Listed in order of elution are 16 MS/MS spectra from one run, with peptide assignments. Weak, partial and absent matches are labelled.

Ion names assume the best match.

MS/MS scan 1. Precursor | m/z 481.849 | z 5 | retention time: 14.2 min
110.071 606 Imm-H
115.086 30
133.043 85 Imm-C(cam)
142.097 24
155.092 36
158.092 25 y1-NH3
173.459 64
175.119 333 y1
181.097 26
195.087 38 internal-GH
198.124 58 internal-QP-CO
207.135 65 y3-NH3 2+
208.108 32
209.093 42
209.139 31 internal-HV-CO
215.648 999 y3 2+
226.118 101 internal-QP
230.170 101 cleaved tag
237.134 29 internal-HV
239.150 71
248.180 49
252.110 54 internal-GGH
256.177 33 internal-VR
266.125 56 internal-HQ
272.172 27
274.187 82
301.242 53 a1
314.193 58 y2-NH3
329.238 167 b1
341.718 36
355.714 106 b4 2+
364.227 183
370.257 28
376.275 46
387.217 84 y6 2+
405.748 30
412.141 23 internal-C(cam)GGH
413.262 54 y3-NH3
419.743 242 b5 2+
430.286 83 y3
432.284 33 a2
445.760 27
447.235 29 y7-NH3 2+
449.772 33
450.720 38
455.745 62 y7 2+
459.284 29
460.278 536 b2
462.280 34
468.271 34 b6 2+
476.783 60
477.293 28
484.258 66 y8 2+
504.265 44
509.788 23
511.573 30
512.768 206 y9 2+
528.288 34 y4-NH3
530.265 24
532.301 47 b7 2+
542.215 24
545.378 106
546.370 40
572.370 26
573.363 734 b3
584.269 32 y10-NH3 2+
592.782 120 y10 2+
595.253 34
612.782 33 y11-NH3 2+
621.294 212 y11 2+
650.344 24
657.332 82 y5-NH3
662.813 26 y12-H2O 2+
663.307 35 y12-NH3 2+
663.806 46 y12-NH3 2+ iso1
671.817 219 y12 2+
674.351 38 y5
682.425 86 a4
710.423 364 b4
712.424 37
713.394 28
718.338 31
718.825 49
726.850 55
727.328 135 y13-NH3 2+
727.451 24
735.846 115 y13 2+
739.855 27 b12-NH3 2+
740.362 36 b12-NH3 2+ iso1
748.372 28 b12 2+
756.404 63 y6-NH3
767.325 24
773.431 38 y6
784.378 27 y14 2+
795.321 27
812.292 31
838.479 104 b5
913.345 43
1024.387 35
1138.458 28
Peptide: (tmt)-VMIHQPQTGC(cam)GGHVEDVRR
Probability correct: 99%
Mods: a TMT 6/10/11-plex tag on the N-terminus and carbamidomethylation on C10
Chemical formula: C97[13C]4H166N33[15N]O30S2
Monoisotopic mass: 2404.2055 Da
Neutral mass: 2404.209 Da

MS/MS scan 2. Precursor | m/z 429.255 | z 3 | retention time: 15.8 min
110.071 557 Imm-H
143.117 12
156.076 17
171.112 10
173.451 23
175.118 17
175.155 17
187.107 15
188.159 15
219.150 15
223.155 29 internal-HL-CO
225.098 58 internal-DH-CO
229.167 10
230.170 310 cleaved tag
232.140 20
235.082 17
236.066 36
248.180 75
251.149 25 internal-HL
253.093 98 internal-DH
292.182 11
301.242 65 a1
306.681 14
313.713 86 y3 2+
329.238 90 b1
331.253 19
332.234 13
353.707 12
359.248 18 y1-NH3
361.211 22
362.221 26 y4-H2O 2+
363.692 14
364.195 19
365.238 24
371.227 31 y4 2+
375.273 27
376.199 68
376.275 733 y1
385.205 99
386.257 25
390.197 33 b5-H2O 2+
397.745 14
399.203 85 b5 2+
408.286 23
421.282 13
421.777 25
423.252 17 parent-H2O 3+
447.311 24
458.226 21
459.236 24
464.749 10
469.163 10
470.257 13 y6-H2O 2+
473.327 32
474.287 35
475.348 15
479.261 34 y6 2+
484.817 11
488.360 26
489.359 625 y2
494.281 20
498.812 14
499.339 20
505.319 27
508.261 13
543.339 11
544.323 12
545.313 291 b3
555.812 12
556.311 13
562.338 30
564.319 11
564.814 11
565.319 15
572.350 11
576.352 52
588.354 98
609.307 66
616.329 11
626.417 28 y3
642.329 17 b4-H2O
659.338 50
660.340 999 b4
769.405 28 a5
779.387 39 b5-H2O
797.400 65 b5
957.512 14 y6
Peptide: (tmt)-VTDDHLK(tmt)
Probability correct: 98%
Mods: a TMT 6/10/11-plex tag on the N-terminus and a TMT 6/10/11-plex tag on K7
Chemical formula: C51[13C]8H98N12[15N]2O17
Monoisotopic mass: 1284.7443 Da
Neutral mass: 1284.743 Da

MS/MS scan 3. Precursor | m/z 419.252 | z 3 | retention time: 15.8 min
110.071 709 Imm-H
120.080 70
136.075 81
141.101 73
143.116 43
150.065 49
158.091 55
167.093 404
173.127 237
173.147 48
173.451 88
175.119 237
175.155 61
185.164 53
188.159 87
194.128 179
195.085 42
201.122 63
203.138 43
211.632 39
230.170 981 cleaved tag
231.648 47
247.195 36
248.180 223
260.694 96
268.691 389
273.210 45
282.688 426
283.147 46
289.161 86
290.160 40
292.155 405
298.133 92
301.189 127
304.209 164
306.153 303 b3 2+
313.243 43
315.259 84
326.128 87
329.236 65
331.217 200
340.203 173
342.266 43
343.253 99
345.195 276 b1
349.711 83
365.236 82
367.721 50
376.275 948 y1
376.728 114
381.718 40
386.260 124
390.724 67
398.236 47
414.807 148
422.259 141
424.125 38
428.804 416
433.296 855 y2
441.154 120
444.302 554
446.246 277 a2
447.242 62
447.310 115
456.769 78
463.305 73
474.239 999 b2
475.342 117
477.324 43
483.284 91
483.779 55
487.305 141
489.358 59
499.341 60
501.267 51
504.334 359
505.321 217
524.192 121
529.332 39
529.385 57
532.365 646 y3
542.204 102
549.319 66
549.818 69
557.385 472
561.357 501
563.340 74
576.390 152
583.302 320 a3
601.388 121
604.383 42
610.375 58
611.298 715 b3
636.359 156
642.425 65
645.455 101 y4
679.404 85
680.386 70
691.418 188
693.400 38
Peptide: (tmt)-DEHLVGK(tmt)
Probability correct: 85%
Mods: a TMT 6/10/11-plex tag on the N-terminus and a TMT 6/10/11-plex tag on K7
Chemical formula: C50[13C]8H96N12[15N]2O16
Monoisotopic mass: 1254.7338 Da
Neutral mass: 1254.734 Da

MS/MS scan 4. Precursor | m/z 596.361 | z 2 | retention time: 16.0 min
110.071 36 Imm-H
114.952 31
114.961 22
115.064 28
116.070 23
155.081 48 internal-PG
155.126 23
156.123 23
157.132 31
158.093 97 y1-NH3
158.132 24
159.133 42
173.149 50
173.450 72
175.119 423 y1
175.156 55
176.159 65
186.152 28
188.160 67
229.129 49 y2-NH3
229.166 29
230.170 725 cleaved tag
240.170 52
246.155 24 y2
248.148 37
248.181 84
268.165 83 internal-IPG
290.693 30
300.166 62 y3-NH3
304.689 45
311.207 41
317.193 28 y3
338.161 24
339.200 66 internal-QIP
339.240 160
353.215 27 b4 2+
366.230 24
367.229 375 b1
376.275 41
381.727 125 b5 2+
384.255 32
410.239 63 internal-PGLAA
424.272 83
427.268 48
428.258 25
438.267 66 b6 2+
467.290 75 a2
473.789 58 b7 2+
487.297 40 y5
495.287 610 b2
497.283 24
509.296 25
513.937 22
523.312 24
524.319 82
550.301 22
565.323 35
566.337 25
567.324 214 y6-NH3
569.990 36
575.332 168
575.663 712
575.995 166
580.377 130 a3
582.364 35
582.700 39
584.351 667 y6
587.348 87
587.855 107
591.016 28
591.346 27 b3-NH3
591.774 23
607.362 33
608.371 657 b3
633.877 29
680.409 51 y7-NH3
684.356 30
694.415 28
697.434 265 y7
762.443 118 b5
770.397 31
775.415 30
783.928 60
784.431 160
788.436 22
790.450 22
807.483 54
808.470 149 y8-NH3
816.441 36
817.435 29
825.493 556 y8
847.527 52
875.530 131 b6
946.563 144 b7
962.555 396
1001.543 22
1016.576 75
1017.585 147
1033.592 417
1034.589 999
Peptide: (tmt)-HQIPGLAAR
Probability correct: 99%
Mods: a TMT 6/10/11-plex tag on the N-terminus
Chemical formula: C50[13C]4H91N16[15N]O13
Monoisotopic mass: 1190.7087 Da
Neutral mass: 1190.707 Da

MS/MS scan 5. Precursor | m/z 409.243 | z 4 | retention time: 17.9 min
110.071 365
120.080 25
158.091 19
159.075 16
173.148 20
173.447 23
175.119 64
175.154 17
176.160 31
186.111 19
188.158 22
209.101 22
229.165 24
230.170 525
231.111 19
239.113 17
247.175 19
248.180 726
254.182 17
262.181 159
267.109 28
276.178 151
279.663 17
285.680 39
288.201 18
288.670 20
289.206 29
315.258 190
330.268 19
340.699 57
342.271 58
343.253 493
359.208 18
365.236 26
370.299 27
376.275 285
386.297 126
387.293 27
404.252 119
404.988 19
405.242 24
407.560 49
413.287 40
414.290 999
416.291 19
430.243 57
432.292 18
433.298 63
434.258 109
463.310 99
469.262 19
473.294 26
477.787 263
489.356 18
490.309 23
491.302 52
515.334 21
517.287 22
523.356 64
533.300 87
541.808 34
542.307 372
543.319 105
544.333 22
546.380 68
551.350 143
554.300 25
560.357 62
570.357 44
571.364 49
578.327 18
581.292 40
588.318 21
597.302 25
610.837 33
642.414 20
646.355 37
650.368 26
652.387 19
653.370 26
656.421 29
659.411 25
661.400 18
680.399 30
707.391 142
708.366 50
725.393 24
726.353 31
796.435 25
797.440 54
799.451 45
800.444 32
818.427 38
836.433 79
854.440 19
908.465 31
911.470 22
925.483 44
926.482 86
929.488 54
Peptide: unidentified
Neutral mass: 1632.943 Da

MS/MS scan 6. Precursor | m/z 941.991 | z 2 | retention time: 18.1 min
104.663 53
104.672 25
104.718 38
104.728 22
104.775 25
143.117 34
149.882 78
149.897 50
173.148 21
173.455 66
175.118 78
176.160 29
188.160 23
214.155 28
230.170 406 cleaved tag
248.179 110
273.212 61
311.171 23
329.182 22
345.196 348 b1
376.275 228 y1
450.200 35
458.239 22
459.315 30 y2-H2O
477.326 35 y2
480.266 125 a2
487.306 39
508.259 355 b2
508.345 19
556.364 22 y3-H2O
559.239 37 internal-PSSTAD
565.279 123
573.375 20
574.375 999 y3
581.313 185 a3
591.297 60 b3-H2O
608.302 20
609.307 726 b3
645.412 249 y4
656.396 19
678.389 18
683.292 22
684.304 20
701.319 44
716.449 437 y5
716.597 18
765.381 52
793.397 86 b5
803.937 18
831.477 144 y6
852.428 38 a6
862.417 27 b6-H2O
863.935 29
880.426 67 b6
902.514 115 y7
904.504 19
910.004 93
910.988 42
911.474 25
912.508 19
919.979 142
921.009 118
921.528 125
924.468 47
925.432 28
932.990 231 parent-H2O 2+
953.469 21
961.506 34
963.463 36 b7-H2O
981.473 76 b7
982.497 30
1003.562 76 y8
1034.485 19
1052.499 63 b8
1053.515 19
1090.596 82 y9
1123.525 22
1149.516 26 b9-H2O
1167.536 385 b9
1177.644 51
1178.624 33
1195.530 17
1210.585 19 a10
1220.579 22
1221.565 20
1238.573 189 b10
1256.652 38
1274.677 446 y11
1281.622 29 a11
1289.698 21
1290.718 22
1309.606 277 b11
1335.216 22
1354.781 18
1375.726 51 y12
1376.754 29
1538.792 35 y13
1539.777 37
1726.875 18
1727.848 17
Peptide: (tmt)-DYTPSSTADAAPTK(tmt)
Probability correct: 99%
Mods: a TMT 6/10/11-plex tag on the N-terminus and a TMT 6/10/11-plex tag on K14
Chemical formula: C76[13C]8H133N17[15N]2O29
Monoisotopic mass: 1881.9726 Da
Neutral mass: 1881.967 Da

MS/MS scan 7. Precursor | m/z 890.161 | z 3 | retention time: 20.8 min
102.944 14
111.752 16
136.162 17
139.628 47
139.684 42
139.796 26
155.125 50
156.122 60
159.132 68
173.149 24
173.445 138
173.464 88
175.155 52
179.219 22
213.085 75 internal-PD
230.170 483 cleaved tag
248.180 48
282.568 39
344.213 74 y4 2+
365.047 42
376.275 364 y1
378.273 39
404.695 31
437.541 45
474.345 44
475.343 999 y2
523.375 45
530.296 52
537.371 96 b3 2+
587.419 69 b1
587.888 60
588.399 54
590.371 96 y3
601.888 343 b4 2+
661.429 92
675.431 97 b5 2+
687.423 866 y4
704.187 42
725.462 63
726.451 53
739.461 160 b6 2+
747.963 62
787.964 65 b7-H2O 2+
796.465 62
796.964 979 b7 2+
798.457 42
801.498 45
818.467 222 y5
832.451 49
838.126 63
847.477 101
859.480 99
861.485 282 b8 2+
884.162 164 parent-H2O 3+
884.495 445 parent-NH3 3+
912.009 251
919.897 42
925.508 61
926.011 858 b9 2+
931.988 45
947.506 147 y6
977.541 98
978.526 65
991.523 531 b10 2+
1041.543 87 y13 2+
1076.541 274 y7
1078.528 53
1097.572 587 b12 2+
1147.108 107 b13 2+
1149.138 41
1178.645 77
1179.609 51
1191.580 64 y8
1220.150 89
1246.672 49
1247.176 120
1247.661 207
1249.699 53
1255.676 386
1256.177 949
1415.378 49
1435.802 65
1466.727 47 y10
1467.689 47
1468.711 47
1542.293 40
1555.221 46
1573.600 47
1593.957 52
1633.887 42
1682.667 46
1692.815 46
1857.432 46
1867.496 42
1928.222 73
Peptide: (tmt)-K(tmt)K(tmt)EEFQDEEMPDVK(tmt)
Probability correct: 99%
Mods: a TMT 6/10/11-plex tag on the N-terminus, a TMT 6/10/11-plex tag on K1, a TMT 6/10/11-plex tag on K2 and a TMT 6/10/11-plex tag on K14
Chemical formula: C107[13C]16H198N22[15N]4O36S
Monoisotopic mass: 2667.4601 Da
Neutral mass: 2667.461 Da

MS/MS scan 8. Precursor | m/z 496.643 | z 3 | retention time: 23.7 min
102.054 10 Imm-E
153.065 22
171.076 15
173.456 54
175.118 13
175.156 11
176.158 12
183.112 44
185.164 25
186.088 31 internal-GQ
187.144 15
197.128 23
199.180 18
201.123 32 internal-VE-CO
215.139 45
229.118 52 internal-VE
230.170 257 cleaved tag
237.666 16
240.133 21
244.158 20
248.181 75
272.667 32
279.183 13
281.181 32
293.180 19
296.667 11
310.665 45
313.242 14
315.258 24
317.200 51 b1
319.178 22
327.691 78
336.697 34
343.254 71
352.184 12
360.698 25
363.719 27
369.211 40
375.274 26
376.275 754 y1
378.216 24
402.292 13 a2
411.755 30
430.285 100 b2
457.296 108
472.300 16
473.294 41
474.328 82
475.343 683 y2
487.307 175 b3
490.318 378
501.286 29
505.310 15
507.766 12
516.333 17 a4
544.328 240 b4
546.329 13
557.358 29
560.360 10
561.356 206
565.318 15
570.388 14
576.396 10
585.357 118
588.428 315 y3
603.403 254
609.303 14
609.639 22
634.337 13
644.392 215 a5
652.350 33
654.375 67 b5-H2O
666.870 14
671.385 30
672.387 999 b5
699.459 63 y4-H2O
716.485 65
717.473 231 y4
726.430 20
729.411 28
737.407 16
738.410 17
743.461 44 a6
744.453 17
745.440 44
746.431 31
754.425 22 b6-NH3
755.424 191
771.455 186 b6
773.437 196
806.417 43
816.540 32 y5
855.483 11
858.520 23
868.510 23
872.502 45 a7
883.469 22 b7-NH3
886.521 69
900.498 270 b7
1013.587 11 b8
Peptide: (tmt)-SLGGQVEIVK(tmt)
Probability correct: 99%
Mods: a TMT 6/10/11-plex tag on the N-terminus and a TMT 6/10/11-plex tag on K10
Chemical formula: C61[13C]8H120N14[15N]2O19
Monoisotopic mass: 1486.9125 Da
Neutral mass: 1486.907 Da

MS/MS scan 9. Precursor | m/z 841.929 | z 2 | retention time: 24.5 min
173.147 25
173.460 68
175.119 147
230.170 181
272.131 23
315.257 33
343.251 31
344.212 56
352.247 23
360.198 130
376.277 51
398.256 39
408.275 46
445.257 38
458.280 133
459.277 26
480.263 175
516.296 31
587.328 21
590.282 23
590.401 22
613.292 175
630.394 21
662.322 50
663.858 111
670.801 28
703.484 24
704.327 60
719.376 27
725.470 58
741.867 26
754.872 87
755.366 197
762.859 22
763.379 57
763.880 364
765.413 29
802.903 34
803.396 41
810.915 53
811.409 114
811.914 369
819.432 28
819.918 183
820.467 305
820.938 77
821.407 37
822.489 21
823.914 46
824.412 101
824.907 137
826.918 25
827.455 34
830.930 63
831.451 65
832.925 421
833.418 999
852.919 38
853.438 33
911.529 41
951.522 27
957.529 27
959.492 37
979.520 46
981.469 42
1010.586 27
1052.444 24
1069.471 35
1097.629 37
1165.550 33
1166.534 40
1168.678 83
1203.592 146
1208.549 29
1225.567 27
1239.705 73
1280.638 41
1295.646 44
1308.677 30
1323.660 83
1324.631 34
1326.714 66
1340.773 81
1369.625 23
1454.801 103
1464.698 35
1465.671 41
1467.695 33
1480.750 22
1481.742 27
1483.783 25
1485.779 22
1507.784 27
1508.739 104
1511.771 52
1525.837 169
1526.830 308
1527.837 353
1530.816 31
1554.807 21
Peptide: none found
Neutral mass: 1681.843 Da

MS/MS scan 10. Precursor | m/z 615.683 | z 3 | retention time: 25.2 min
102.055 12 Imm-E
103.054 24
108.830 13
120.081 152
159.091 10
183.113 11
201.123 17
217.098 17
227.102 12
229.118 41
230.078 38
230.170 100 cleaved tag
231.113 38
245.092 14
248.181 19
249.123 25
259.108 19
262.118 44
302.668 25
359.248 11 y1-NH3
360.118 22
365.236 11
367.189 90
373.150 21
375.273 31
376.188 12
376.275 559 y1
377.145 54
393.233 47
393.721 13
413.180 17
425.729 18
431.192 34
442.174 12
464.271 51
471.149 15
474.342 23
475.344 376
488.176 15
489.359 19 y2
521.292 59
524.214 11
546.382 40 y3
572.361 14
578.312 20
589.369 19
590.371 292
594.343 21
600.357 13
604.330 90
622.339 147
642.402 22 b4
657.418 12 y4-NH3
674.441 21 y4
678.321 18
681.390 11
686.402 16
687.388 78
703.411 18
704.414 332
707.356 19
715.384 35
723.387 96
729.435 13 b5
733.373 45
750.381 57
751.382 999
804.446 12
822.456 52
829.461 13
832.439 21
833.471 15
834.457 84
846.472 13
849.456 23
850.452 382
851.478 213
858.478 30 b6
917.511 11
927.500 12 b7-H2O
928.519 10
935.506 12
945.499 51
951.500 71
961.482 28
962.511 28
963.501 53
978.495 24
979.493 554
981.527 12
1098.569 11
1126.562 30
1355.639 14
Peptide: (tmt)-ILGESESPEQGLK(tmt)
Probability correct: 90%
Mods: a TMT 6/10/11-plex tag on the N-terminus and a TMT 6/10/11-plex tag on K13
Chemical formula: C75[13C]8H139N17[15N]2O27
Monoisotopic mass: 1844.0297 Da
Neutral mass: 1844.027 Da

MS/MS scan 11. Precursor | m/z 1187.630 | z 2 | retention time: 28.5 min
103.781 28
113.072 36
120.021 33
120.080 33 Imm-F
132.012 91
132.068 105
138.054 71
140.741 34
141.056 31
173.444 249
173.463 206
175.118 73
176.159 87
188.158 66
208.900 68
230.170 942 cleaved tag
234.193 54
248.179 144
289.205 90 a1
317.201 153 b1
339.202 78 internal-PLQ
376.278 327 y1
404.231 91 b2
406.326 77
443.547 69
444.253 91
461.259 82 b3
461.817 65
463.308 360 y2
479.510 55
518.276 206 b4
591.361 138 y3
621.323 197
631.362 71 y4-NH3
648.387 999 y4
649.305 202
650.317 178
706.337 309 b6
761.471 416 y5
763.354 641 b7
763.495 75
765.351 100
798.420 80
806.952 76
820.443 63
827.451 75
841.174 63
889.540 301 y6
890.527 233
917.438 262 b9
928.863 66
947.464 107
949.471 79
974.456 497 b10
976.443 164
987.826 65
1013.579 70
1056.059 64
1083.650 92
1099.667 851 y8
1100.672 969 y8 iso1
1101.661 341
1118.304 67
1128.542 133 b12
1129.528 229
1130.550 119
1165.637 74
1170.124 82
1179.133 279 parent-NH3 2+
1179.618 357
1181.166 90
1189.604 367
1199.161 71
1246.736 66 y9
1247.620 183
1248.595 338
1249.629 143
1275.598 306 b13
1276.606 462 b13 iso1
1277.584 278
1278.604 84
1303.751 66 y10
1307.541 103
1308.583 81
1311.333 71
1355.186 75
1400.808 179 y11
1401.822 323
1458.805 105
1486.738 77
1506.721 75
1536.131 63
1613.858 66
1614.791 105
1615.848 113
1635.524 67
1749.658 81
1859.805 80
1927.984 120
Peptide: (tmt)-SSGGMGGPGGPGFPLQIGQSK(tmt)
Probability correct: 99%
Mods: a TMT 6/10/11-plex tag on the N-terminus and a TMT 6/10/11-plex tag on K21
Chemical formula: C98[13C]8H170N26[15N]2O31S
Monoisotopic mass: 2373.2517 Da
Neutral mass: 2373.245 Da

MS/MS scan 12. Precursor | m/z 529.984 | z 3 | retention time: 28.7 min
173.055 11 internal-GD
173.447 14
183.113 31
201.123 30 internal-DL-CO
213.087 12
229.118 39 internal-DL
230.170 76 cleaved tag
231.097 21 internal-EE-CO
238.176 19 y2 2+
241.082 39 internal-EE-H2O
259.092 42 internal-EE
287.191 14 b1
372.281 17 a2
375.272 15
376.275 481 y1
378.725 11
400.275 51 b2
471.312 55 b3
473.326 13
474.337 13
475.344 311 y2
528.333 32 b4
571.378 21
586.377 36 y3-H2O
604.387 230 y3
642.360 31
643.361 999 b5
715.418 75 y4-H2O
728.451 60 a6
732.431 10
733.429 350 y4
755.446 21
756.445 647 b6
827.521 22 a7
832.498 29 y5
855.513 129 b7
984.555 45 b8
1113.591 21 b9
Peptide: (tmt)-GIAGDLVEEVK(tmt)
Probability correct: 99%
Mods: a TMT 6/10/11-plex tag on the N-terminus and a TMT 6/10/11-plex tag on K11
Chemical formula: C65[13C]8H124N14[15N]2O22
Monoisotopic mass: 1586.9285 Da
Neutral mass: 1586.930 Da

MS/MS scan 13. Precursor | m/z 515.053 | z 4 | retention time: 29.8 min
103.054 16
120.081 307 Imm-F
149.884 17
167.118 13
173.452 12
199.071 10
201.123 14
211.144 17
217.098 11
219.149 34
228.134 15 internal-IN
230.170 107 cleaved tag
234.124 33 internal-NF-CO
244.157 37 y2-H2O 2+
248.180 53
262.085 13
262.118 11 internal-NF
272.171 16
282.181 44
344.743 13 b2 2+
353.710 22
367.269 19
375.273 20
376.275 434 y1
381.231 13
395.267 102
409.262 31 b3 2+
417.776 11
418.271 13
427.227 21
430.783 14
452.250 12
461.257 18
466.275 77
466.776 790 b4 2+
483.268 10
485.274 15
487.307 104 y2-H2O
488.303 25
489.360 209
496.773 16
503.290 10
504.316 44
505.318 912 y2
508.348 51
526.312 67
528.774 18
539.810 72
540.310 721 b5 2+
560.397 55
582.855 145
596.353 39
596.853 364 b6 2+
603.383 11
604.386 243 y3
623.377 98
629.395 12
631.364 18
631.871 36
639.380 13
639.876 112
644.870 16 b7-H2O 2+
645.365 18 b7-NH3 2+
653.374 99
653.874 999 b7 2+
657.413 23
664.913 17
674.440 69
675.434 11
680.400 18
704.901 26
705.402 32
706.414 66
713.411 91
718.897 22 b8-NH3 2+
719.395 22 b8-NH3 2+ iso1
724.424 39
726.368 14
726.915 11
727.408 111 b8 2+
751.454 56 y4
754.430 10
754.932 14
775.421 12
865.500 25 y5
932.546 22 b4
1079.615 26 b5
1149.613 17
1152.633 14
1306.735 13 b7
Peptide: (tmt)-TK(tmt)EDFINFVEK(tmt)
Probability correct: 99%
Mods: a TMT 6/10/11-plex tag on the N-terminus, a TMT 6/10/11-plex tag on K2 and a TMT 6/10/11-plex tag on K11
Chemical formula: C87[13C]12H156N17[15N]3O26
Monoisotopic mass: 2056.1813 Da
Neutral mass: 2056.183 Da

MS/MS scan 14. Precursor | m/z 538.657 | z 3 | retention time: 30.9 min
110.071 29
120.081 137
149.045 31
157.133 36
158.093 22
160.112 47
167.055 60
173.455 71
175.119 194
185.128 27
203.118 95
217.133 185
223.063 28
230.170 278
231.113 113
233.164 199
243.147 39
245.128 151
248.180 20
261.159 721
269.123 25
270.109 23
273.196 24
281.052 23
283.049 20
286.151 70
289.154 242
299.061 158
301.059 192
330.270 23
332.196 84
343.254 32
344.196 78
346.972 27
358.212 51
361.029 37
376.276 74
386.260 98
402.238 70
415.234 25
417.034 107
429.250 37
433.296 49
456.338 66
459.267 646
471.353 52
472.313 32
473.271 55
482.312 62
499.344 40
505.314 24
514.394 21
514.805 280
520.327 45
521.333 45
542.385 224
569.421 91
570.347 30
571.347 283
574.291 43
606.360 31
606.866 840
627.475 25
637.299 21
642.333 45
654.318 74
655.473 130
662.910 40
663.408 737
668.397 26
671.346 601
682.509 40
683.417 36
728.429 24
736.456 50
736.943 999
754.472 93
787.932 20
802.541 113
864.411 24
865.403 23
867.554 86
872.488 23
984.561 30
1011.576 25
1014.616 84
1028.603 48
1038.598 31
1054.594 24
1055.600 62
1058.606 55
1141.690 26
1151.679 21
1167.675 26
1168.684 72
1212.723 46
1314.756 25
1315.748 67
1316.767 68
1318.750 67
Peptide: none found
Neutral mass: 1612.949 Da

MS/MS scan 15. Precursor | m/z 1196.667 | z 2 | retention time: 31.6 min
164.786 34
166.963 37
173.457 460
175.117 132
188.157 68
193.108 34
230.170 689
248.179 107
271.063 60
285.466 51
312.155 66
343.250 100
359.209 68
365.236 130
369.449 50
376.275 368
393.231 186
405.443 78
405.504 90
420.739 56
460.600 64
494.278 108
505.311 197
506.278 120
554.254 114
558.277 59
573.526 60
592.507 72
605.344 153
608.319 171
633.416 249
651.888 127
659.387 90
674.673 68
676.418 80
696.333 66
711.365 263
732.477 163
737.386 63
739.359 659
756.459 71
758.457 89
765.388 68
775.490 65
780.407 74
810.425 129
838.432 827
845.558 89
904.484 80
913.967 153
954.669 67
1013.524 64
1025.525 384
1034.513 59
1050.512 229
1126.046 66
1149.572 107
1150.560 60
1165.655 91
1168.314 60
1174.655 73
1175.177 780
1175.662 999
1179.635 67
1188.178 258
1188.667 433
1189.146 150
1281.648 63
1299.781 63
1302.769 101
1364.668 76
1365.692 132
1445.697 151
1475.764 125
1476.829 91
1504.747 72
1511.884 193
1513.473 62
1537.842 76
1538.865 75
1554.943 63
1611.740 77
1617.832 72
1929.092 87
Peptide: no reliable match
Neutral mass: 2391.319 Da

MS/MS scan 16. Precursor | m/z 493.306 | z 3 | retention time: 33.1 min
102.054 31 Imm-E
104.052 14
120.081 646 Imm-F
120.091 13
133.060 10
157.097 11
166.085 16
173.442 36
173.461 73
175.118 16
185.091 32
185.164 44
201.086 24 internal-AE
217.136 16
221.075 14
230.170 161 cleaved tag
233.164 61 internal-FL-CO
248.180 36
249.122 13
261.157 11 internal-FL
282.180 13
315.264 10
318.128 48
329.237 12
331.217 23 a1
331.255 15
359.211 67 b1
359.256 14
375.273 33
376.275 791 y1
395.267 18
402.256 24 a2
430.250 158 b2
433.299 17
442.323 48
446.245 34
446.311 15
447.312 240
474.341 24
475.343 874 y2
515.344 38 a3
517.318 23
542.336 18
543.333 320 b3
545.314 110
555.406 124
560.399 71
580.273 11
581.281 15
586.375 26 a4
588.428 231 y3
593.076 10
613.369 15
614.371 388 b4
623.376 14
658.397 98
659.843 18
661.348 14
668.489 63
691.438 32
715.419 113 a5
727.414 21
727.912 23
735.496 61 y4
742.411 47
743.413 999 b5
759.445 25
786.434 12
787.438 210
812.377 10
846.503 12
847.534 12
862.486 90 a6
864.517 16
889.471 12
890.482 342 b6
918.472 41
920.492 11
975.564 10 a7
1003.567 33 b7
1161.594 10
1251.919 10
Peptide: (tmt)-EALAEFLVK(tmt)
Probability correct: 50%
Alternatives: (tmt)-EAIAEFLVK(tmt), 50%
The sequence fits with Ile and with Leu.
Neutral mass: 1476.896 Da
Likely co-fragmented peptide: (tmt)-ESVLEMLAK(tmt) [z=3] - b2 446.25, y2 447.31, b3 545.31, y3 560.40, b4 658.40, y4 691.44, b5 787.44

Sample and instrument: organism=Arabidopsis thaliana. Experimental condition: material: seedling. For digestion, trypsin was used. Instrument used: Q Exactive. Fragmentation used: HCD.